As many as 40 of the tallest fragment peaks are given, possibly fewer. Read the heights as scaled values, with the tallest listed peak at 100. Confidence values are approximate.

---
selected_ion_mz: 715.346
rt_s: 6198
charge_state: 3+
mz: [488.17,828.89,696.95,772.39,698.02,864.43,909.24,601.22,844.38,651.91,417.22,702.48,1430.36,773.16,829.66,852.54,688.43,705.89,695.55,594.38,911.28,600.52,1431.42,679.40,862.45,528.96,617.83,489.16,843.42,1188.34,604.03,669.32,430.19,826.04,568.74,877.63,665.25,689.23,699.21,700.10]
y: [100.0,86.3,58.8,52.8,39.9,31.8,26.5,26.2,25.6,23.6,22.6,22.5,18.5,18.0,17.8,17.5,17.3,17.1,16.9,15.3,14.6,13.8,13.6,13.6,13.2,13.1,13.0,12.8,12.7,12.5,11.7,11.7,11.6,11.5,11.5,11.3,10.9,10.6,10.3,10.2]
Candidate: YYGGNEFIDEIEILAQNR - 0.99
Mods: none
Bonds covered: 8 of 17
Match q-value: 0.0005
Measured neutral mass: 2143.016 Da
Peak identities:
417.22 → y(3)
488.17 → y(4)
601.22 → y(5)
843.42 → y(7)
852.54 → y(14) 2+
909.24 → y(16) 2+
1188.34 → b(10)
1430.36 → b(12)
772.39 → b(13) 2+
828.89 → b(14) 2+
864.43 → b(15) 2+
489.16 → y(4) isotope
1431.42 → b(12) isotope

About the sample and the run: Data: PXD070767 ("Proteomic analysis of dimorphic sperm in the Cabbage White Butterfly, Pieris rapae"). Species of origin: Pieris rapae rapae. Recorded for this sample: health: wild-caught adult male. The proteins underwent trypsin digestion. Instrument used: Orbitrap Fusion Lumos. Fragmentation used: CID. Fragment masses are of low resolution, good to about 0.5 m/z.